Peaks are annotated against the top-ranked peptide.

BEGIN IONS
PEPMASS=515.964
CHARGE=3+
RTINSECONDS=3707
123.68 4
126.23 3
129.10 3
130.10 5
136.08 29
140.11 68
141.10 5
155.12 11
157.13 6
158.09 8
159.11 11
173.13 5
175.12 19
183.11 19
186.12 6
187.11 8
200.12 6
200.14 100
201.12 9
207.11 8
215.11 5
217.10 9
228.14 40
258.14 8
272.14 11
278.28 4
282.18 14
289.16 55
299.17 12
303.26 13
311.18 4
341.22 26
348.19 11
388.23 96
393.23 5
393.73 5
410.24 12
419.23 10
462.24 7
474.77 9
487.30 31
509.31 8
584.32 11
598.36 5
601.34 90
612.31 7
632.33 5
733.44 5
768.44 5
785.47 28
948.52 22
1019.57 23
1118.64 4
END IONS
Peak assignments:
mz,ion
175.12,y_1
289.16,y_3
388.23,y_4
487.30,y_5
601.34,y_6
785.47,y_7
948.52,y_8
474.77,y_8^2+
1019.57,y_9
1118.64,y_10
228.14,b_2
341.22,b_3
598.36,b_6
158.09,y_1-NH3
215.11,y_2-NH3
272.14,y_3-NH3
584.32,y_6-NH3
768.44,y_7-NH3
410.24,b_4-H2O
509.31,b_5-H2O
200.14,a_2
159.11,internal-SV-CO
173.13,internal-LS-CO
183.11,internal-LS-H2O
187.11,internal-SV
201.12,internal-LS
258.14,internal-SVA
299.17,internal-K[+56.0262]N
348.19,internal-YK[+56.0262]
419.23,internal-AYK[+56.0262]
462.24,internal-YK[+56.0262]N
136.08,immonium Y
Peptide call: NLLSVAYK[+56.0262]NVVGGR
Reliability: 0.90
Competing matches: none
PTMs: propionylation on K8 | Formula: C69H116N20O20 | Theoretical neutral mass: 1544.8675 Da | Intensity explained: 79% | Cleavages seen: 11 of 13 | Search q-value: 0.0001 | Observed mass: 1544.870 Da

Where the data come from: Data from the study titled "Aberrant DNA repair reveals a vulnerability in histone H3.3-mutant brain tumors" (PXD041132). The sample was prepared from Homo sapiens. Sample conditions: strain: U2OS; material: cells (histone gel bands from total extract). Digestion of the proteins employed trypsin. The peptide ions were fragmented by HCD; the mass spectrometer was Q Exactive HF.